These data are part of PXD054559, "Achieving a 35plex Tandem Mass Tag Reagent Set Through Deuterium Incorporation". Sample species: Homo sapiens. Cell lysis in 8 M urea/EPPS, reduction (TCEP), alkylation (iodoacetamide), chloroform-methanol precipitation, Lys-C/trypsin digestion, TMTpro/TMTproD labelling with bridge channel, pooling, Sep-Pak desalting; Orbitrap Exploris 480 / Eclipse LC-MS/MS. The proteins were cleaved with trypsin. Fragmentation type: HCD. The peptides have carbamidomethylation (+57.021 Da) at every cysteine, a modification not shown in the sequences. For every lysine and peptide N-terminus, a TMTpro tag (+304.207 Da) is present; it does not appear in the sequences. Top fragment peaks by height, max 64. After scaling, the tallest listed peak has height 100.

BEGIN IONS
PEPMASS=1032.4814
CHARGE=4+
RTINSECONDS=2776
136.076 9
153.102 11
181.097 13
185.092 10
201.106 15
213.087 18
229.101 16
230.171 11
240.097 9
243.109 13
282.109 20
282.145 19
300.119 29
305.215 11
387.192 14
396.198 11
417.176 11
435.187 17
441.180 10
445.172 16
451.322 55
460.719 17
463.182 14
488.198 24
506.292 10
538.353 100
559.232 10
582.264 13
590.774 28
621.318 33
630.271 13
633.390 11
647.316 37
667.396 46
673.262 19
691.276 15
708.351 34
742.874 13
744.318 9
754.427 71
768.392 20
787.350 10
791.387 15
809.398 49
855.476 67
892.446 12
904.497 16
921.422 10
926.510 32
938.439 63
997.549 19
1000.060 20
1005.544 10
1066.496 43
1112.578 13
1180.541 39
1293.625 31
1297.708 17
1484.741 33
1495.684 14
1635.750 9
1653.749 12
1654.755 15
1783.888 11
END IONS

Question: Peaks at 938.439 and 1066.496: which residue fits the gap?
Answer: The observed gap, 128.057, agrees with the residue mass of glutamine (Q), 128.059.

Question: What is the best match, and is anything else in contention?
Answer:
1. SNDSTEQNLSDGTPMPDSYPTTPSSTDAATSESK, 0.99

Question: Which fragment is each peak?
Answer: immonium Y at 136.08, int. PS at 185.09, int. PM-CO at 201.11, int. PD at 213.09, int. PM at 229.10, int. QN at 243.11, int. PDS-H2O at 282.11, int. PDS at 300.12, intact tag at 305.22, int. PMPD at 441.18, y1 at 451.32, int. PDSY at 463.18, int. PSSTD at 488.20, b2 at 506.29, y2 at 538.35, int. PSSTDA at 559.23, b3 at 621.32, y3 at 667.40, int. PMPDSY at 691.28, b4 at 708.35, y12^2 at 742.87, y4 at 754.43, b5-H2O at 791.39, b5 at 809.40, y5 at 855.48, y15^2 at 892.45, y6 at 926.51, b6 at 938.44, y7 at 997.55, b7 at 1066.50, y8 at 1112.58, b8 at 1180.54, b9 at 1293.63, y12 at 1484.74, b11 at 1495.68, b13-H2O at 1635.75, b13 at 1653.75, b13+i at 1654.76, y15 at 1783.89

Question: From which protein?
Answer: E3 ubiquitin-protein ligase HUWE1 (HUWE1, Q7Z6Z7), residues 2726 to 2759.

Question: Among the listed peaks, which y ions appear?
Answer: y1, y2, y3, y4, y5, y6, y7, y8, y12 and y15.

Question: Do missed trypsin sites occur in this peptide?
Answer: No missed cleavages.